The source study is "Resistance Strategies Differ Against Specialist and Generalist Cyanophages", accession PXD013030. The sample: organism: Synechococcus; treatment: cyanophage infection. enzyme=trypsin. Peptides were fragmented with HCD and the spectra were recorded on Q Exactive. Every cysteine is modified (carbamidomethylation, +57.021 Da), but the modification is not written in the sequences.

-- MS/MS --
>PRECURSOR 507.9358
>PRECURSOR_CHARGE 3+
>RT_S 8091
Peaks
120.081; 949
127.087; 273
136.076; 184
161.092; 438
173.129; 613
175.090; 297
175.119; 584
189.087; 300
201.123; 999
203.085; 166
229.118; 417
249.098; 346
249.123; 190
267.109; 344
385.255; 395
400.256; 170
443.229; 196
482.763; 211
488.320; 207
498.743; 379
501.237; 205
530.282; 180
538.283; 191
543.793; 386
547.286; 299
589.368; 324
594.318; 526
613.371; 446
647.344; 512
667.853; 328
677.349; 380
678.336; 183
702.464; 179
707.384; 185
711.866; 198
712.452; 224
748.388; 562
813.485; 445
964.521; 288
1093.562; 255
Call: VESLEGSLQEFKR (prob. 99%)
Modified residues: none
Chemical formula: C66H108N18O23
Monoisotopic mass: 1520.7835 Da
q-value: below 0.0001
Residues whose order the peaks leave open: S3-L4, G6-L8, Q9-K12
Fragment ions: 201.12 a2, 120.08 Imm-F, 175.12 y1, 647.34 y11^2+, 229.12 b2, 547.29 y9^2+, 964.52 y8, 1093.56 y9, 482.76 y8^2+, 711.87 y12^2+, 538.28 y9-H2O^2+, 707.38 y5